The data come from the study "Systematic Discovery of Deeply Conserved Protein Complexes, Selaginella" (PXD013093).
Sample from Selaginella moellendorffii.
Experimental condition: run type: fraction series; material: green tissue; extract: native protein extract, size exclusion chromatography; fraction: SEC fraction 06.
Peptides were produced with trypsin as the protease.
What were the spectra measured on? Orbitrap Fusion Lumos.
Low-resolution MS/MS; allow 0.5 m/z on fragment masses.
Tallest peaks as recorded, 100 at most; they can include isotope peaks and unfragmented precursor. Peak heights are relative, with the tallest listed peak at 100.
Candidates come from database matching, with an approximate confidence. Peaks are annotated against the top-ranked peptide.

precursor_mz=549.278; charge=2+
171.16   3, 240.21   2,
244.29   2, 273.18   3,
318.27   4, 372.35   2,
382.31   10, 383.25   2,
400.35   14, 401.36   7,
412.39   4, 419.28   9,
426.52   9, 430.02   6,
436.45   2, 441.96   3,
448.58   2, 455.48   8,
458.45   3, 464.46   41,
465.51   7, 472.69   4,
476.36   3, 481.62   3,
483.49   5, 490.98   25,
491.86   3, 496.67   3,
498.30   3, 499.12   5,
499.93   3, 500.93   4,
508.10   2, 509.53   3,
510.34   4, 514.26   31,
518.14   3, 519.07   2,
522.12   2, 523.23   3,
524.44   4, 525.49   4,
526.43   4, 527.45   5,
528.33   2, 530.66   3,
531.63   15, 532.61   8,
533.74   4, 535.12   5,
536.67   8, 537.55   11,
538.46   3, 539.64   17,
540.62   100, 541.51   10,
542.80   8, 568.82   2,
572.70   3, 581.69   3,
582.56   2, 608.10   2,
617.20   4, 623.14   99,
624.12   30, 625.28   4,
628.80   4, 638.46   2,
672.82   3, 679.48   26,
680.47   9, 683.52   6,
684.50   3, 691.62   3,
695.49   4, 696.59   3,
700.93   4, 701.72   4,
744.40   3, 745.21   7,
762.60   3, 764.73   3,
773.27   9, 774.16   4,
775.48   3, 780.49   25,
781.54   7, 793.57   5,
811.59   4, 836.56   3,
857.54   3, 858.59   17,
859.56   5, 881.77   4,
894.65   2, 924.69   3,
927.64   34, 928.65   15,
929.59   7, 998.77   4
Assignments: 679.48: y7+, 780.49: y8+ +T, 927.64: y9+ +F, 464.46: y9++, 171.16: b2+ +VA, 318.27: b3+ +F, 419.28: b4+ +T, 476.36: b5+ +G, 793.57: b8+ +STE, 894.65: b9+ +T, 490.98: y10-H2O++, 775.48: b8-H2O+, 540.62: precursor-H2O++, 680.47: y7+ iso1, 781.54: y8+ iso1, 928.65: y9+ iso1
Match: VAFTGSTETGK
Probability: 0.99
Other contenders: none found
PTMs: none | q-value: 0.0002 | Neutral mass: 1096.541 Da | Order not shown by the fragments: V1-A2, S6-E8, G10-K11